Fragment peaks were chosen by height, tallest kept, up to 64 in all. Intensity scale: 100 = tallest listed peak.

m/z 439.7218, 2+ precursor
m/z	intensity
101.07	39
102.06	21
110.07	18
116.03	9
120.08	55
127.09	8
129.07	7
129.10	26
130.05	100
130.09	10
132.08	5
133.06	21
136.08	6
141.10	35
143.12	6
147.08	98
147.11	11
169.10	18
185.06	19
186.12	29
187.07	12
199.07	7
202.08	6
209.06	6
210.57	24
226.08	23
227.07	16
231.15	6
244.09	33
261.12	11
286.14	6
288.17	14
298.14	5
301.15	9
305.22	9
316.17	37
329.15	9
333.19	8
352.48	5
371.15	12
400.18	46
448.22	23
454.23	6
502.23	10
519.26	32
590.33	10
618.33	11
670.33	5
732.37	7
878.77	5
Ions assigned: imm. Q = 101.07, imm. F = 120.08, y1-18 = 129.07, y1-17 = 130.05, y1 = 147.08, int(DA) = 187.07, y2-17 = 244.09, y2 = 261.12, int(DAV) = 286.14, b5-17(2+) = 301.15, b2-17 = 316.17, b2 = 333.19, int(DAVN) = 400.18, b3 = 448.22, b4-17 = 502.23, b4 = 519.26, a5 = 590.33, b5 = 618.33, b6 = 732.37
Call: [Carbamidomethyl]-FKDAVNQ (confidence 0.50); else FK[Carbamidomethyl]DAVNQ (confidence 0.15)
Neutral mass: 877.429 Da

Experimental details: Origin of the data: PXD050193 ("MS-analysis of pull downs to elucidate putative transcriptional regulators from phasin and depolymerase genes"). Source species: Cupriavidus necator H16. Conditions of this sample: strain: Re2058/pCB113 (derived from H16); material: promoter pull-down eluate from crude protein extract; medium: mineral salts medium with canola oil and urea; treatment: promoter DNA pull-down. The peptides result from digestion with trypsin. Spectra from Q Exactive HF. Fragment peaks have been charge-reduced to 1+ wherever their charge could be determined.